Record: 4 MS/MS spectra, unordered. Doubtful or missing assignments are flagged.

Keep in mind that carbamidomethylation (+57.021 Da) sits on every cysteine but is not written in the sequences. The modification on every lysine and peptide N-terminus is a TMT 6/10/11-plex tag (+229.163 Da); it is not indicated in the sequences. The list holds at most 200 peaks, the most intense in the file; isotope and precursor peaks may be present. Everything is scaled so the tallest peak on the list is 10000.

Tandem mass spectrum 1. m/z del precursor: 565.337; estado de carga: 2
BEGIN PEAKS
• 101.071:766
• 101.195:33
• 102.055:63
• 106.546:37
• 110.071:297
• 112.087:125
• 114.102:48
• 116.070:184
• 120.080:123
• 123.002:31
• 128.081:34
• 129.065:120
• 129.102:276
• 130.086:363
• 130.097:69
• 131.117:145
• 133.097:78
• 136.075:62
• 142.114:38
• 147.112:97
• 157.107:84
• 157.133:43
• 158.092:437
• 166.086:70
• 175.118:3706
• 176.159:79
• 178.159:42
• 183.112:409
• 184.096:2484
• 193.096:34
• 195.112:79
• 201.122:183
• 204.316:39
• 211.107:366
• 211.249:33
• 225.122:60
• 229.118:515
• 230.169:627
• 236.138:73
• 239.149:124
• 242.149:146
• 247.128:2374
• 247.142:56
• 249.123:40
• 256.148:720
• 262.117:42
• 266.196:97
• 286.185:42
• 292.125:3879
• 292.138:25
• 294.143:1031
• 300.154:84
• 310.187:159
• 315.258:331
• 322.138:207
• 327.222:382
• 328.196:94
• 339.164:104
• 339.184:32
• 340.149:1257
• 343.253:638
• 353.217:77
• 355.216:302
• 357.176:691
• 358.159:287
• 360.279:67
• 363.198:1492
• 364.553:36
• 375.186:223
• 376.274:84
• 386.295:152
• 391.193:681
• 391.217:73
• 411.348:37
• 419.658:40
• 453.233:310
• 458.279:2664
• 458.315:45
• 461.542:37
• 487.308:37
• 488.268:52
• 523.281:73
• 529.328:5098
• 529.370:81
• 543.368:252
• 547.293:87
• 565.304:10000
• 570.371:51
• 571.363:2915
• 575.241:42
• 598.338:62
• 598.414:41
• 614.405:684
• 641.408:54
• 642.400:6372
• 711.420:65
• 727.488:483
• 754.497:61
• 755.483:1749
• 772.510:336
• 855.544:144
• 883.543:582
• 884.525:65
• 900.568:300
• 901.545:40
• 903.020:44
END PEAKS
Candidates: unknown
Precursor neutral mass: 1128.659 Da

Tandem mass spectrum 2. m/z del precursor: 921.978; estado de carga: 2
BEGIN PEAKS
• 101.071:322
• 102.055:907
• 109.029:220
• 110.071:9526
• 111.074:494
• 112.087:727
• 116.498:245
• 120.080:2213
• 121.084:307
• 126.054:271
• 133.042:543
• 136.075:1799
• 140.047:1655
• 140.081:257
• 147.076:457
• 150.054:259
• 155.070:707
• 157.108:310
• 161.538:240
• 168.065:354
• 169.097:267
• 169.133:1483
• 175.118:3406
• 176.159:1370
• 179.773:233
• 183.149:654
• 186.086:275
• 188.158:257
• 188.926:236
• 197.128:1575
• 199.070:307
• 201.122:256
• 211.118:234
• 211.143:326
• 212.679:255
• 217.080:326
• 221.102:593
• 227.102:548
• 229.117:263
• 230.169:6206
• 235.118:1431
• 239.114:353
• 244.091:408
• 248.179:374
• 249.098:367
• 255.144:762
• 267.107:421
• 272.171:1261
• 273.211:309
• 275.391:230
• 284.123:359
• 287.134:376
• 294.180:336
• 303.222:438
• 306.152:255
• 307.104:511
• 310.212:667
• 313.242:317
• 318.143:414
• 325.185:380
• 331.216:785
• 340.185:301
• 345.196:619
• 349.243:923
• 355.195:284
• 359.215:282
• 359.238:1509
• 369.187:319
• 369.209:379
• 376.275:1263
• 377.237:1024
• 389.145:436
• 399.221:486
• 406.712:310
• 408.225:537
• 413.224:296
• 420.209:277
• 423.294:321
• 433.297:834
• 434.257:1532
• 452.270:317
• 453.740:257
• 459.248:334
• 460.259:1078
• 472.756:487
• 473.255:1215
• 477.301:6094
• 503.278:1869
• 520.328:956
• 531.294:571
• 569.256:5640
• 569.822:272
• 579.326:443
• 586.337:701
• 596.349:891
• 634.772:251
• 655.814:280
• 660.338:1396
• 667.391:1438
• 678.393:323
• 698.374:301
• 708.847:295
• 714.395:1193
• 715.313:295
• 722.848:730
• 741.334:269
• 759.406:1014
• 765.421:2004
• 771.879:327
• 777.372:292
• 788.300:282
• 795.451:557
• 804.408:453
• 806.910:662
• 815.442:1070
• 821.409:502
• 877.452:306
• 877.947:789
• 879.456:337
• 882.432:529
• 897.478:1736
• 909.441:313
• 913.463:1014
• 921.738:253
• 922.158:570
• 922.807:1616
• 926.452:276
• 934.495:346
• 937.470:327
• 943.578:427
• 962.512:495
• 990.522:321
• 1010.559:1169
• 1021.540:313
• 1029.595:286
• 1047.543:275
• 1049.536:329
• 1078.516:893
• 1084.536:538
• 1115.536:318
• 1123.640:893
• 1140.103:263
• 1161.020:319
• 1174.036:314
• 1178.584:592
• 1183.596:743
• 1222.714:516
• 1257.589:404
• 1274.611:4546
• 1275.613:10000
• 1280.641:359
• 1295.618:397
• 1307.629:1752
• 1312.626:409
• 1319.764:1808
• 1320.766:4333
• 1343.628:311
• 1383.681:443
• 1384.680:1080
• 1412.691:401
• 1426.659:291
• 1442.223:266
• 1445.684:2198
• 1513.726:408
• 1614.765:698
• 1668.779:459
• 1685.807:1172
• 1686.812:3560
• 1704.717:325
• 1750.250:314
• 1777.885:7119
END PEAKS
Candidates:
- TEAEVFGDSFVLGSR (prob. 70%)
Precursor neutral mass: 1841.941 Da
Annotation: 230.169 is whole tag | 175.118 is y1 | 120.080 is imm F | 765.421 is y7 | 660.338 is b4 | 460.259 is b2 | 759.406 is b5 | 913.463 is precursor-NH3++ | 102.055 is imm E | 1078.516 is b8 | 331.216 is b1 | 1183.596 is y11 | 112.087 is imm R-NH3 | 531.294 is b3 | 1084.536 is y10 | 1383.681 is y13 | 303.222 is a1 | 1312.626 is b10 | 1295.618 is y12-NH3 | 937.470 is y9 | 678.393 is y6 | 157.108 is y1-H2O | 121.084 is imm F isotope

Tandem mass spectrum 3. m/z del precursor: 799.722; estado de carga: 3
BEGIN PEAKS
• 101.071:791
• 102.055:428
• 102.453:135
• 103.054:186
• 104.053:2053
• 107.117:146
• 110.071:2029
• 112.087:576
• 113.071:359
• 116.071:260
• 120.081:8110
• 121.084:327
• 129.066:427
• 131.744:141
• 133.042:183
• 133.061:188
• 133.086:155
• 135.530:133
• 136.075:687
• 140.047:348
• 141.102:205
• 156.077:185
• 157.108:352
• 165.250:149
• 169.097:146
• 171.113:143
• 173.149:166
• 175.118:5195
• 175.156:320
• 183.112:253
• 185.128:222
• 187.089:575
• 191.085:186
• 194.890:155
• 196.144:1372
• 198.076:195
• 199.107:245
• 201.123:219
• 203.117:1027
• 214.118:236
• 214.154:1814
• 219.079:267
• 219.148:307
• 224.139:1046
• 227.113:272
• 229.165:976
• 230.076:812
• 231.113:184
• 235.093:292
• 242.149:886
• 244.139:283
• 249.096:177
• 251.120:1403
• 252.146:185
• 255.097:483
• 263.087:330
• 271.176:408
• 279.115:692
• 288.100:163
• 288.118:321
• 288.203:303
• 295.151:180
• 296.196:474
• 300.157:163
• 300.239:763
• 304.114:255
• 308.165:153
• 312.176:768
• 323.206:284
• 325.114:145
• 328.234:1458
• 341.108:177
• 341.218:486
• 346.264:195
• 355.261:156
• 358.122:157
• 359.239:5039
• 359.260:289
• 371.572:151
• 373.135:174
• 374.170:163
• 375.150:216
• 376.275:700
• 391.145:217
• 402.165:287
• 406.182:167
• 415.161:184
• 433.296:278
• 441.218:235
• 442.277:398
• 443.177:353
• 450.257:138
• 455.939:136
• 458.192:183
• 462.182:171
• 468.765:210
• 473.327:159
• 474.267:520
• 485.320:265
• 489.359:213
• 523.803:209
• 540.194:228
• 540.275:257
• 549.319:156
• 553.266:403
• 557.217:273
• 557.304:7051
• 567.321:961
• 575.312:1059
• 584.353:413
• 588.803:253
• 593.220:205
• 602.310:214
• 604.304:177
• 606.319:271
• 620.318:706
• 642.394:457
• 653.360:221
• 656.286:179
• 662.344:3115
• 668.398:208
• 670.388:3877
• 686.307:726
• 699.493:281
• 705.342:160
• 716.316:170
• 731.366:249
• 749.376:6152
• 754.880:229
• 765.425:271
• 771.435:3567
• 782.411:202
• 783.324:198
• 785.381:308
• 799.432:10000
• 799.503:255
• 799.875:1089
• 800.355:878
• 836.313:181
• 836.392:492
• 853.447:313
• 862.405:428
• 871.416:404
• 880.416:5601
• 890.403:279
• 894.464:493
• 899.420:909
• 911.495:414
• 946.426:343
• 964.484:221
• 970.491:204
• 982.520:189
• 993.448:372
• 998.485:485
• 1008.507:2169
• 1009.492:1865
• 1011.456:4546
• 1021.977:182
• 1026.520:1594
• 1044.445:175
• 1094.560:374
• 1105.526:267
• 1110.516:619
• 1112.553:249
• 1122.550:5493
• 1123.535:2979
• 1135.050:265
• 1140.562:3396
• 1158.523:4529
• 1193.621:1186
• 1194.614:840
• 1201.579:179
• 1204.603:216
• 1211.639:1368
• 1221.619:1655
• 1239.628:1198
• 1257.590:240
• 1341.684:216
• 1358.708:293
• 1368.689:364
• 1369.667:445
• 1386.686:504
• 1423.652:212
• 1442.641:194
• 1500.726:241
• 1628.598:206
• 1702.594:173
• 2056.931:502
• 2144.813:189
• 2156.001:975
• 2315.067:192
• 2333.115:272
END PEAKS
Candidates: not identified
Precursor neutral mass: 2396.144 Da

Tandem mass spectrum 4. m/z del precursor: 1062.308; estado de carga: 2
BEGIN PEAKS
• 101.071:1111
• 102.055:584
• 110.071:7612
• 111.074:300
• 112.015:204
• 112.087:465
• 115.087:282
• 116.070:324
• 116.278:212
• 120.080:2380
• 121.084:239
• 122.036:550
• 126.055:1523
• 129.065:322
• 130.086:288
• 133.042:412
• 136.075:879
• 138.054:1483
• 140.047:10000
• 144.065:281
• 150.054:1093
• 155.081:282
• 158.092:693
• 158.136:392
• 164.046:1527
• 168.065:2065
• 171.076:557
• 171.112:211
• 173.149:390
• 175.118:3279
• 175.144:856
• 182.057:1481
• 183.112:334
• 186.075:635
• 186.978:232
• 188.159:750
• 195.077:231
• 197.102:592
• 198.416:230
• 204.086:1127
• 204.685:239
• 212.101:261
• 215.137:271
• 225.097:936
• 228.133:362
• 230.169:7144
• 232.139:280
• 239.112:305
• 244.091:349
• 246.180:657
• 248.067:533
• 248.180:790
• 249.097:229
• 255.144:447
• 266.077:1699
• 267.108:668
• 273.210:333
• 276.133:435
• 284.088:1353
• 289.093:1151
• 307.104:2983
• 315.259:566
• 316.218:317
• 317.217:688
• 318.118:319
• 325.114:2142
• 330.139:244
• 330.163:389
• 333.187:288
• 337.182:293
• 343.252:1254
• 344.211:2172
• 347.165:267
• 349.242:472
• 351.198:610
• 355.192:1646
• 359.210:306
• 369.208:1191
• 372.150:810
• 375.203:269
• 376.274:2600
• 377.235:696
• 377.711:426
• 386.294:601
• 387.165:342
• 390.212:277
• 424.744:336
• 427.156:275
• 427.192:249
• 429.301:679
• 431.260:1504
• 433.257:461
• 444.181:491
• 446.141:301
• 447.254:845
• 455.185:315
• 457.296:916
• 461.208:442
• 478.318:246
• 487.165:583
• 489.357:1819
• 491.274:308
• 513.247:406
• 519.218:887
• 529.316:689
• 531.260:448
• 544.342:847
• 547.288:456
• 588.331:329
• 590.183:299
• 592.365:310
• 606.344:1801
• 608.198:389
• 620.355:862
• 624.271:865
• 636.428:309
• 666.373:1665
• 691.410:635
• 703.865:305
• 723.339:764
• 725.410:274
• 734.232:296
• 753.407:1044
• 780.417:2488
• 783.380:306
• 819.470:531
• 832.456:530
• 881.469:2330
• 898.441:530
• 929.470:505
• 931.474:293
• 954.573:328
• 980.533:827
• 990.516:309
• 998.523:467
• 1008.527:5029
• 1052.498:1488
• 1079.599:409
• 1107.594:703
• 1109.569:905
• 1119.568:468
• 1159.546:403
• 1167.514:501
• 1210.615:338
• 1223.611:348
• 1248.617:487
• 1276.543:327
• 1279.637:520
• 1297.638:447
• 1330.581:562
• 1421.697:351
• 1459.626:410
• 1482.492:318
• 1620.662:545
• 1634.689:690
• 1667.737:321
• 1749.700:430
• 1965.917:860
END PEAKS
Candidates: no reliable match
Precursor neutral mass: 2122.601 Da

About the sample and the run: The biological source of the sample is Nematostella vectensis. The digest was prepared with trypsin. Note that the instrument was Q Exactive.